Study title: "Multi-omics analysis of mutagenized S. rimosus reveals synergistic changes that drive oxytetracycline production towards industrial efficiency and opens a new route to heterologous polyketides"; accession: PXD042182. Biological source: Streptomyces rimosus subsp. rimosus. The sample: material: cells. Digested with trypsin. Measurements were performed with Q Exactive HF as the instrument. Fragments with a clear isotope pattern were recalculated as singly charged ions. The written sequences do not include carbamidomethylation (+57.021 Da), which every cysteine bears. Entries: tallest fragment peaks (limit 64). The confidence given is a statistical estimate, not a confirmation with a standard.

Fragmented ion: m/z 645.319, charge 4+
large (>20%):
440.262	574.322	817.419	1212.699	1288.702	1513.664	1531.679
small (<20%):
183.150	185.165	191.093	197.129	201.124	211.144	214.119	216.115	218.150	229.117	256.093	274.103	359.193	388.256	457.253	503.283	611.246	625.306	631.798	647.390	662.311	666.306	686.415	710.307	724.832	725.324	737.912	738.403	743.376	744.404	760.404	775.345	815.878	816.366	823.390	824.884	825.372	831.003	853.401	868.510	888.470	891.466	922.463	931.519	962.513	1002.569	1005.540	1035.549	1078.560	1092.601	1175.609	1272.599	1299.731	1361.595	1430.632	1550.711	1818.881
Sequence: AESAHDVIENSHASTVLGWADGLAK
Assignment confidence: 99%
Lower-ranked matches: nothing close
Mods: none
Calculated monoisotopic mass: 2577.2459 Da
Intensity explained: 52%
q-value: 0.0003
Fragment ions:
- 218.150: y2
- 388.256: y4
- 503.283: y5
- 574.322: y6
- 760.404: y7
- 817.419: y8
- 1288.702: y13
- 611.246: b6
- 710.307: b7
- 823.390: b8
- 1361.595: b13
- 724.832: b14++
- 775.345: b15++
- 824.884: b16++
- 1818.881: b18
- 201.124: y2-NH3
- 743.376: y7-NH3
- 1430.632: b14-H2O
- 1531.679: b15-H2O
- 815.878: b16-H2O++
- 816.366: b16-NH3++
- 359.193: internal ASTV